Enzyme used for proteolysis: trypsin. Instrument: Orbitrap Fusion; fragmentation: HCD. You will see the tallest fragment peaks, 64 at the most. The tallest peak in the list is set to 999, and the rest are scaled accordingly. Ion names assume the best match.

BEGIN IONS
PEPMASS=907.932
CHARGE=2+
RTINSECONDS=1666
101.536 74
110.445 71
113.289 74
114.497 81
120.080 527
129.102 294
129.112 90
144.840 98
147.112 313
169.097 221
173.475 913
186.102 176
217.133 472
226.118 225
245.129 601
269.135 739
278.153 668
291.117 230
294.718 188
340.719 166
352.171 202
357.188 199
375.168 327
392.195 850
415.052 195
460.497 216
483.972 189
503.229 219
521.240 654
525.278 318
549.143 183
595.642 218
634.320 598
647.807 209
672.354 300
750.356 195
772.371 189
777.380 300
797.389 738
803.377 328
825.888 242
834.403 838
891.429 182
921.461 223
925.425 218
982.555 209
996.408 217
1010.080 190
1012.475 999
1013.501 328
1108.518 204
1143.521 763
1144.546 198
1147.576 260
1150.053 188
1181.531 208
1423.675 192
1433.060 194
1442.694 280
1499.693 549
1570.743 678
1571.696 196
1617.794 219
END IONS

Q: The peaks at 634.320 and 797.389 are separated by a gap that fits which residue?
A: Measured gap 163.069 versus residue mass 163.063: a match to tyrosine (Y).

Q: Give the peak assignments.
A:
  1012.475 y8+
  392.195 y3+
  834.403 y14++
  1143.521 y9+
  797.389 y6+
  1570.743 y13+
  278.153 y2+
  521.240 y4+
  245.129 b2+
  634.320 y5+
  1499.693 y12+
  120.080 imm F
  217.133 a2+
  803.377 b7+
  375.168 y3-NH3+
  525.278 internal PAGGK[+114.0429]
  147.112 y1+
  672.354 b6+
  129.102 y1-H2O+
  1442.694 y11+
  825.888 b14-H2O++
  226.118 internal PAG
  169.097 internal PA
  503.229 y4-H2O+
  647.807 b11++
  1181.531 b10+
  357.188 internal GGK[+114.0429]
  750.356 y12++
  1423.675 b12+

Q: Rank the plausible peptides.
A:
  FPAGGK[+114.0429]MSQYLENMK [near certain]

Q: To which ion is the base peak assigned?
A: You are looking at y8+ at m/z 1012.475, which corresponds to the last 8 residues (SQYLENMK), charge 1+.

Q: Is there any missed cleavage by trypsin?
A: The peptide contains none.

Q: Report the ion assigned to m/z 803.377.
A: m/z 803.377 is identified as b7+, representing the first 7 residues (FPAGGKM), charge 1+.

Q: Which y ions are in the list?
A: y1, y2, y3, y4, y5, y6, y8, y9, y11, y12, y13 and y14.